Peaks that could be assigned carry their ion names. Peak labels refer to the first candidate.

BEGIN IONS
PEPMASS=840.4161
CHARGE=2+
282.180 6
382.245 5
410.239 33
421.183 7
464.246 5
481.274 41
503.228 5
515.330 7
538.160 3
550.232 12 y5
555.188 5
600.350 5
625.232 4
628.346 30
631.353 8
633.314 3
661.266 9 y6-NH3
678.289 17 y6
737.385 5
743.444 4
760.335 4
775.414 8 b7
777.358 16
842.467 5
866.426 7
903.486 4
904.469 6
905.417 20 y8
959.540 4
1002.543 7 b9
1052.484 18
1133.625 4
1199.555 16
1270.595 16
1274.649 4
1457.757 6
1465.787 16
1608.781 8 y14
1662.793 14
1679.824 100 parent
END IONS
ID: AVADYVRNIQDTSDL (prob. 65%)
Precursor neutral mass: 1678.818 Da

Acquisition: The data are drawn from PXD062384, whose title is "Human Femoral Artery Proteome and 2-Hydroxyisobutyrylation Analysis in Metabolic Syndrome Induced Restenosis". The sample was obtained from Homo sapiens. Proteolytic enzyme: trypsin. The mass spectrometer used for acquisition was timsTOF Pro. The software merged each recognised isotope cluster into one peak at charge 1.